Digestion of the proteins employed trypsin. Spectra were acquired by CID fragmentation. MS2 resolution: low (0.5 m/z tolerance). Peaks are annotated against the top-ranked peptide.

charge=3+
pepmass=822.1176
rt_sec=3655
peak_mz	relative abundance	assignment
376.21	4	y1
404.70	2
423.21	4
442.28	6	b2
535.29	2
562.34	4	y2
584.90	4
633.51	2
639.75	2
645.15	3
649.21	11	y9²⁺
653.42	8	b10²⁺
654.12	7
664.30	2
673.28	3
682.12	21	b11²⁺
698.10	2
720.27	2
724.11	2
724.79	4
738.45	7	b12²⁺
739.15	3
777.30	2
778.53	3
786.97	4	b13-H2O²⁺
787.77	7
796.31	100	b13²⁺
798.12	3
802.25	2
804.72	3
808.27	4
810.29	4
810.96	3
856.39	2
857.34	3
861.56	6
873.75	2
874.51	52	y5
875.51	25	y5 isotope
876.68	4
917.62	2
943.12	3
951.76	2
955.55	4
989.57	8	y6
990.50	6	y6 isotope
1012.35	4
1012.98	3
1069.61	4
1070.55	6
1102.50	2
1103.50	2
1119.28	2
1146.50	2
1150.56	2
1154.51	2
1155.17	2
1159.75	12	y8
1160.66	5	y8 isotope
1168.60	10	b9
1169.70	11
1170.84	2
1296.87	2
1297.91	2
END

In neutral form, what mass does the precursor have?
The m/z less the proton mass (1.00728), all multiplied by 3, is 2463.331 Da.

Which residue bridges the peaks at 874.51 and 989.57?
They sit 115.06 apart, and that matches aspartate (D) (residue mass 115.03).

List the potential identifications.
1. (+229.16)-PDLGTLENVHGLDPNTWK(+229.16), 90%

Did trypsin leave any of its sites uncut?
None present.

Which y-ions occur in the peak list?
y1, y2, y5, y6, y8 and y9.

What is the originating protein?
Phosphatidylinositol transfer protein beta isoform (PITPNB, P48739), residues 117 to 134.

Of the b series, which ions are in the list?
b2, b9, b10, b11, b12 and b13.